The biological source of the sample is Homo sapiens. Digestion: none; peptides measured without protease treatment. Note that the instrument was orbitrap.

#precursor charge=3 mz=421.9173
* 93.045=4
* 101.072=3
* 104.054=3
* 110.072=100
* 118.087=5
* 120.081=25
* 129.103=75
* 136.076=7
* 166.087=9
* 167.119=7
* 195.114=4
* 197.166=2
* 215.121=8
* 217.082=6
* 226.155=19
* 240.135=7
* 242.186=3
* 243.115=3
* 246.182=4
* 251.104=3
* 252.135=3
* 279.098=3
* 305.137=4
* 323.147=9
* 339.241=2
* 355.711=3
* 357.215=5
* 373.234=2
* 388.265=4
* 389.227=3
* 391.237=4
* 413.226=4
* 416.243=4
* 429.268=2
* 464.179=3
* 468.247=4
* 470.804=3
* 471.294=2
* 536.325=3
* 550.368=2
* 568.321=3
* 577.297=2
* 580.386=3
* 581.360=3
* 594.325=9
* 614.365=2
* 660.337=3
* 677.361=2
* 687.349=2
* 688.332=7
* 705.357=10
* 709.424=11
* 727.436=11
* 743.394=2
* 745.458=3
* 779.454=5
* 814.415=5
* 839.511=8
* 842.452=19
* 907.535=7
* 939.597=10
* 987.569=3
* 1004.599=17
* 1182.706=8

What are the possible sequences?
KMPKIKM(ox)PKF [confident]

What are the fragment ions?
166.09 y(1); 391.24 y(3); 779.45 y(6); 907.54 y(7); 1004.60 y(8); 568.32 y(9)²⁺; 987.57 y(8)-NH3; 536.33 y(9)-CH4SO²⁺; 243.12 b(2)-NH3; 416.24 precursor-NH3³⁺; 104.05 imm(M); 120.08 imm(F)

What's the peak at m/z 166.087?
What appears at m/z 166.087 is y(1), namely the last residue (F), charge 1+.

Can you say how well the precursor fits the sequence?
The expected m/z is 421.9154, making the error +4.6 ppm.

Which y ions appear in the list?
y1, y3, y6, y7, y8 and y9.